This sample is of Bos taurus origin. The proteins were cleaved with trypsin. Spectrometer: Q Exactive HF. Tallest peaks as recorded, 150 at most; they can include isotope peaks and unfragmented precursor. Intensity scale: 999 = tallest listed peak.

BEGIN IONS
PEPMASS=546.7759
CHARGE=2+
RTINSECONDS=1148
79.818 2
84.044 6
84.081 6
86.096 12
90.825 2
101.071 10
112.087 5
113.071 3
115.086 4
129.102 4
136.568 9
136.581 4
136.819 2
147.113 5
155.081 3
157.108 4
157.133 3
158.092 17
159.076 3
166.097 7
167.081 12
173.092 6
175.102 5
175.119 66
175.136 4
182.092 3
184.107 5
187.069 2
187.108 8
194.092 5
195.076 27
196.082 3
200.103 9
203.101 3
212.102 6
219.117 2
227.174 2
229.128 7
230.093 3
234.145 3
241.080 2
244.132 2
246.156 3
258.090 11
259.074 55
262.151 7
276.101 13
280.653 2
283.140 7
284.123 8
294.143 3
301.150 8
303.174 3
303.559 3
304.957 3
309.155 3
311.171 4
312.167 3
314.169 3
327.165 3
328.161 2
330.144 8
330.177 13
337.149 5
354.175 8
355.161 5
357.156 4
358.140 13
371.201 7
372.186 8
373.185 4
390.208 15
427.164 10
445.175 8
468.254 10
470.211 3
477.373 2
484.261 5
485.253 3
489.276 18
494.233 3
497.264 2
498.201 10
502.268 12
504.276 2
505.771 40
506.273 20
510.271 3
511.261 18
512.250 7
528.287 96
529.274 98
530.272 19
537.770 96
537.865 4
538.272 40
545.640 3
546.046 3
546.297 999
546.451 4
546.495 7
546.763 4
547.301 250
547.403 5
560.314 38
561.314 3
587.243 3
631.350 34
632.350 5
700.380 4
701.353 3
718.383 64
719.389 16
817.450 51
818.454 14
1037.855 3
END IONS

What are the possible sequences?
  QM[+15.9949]VSAAVQSR [0.99]

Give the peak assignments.
mz,ion
84.044,imm. Q-NH3
101.071,a1
112.087,imm. R-NH3
157.108,y1-H2O
158.092,y1-NH3
159.076,int(SA)
175.119,y1
187.108,int(VS)
212.102,b2-CH4SO
258.090,b2-H2O
259.074,b2-NH3
262.151,y2
276.101,b2
311.171,b3-CH4SO
357.156,b3-H2O
358.140,b3-NH3
373.185,y3-NH3
390.208,y3
445.175,b4-NH3
489.276,y4
537.770,prec-H2O²⁺
538.272,prec-H2O²⁺+i
560.314,y5
561.314,y5+i
587.243,b6-NH3
631.350,y6
632.350,y6+i
701.353,y7-NH3
718.383,y7
719.389,y7+i
817.450,y8
818.454,y8+i

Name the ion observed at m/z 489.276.
m/z: 489.276 | Ion: y4 | Description: the last 4 residues (VQSR), charge 1+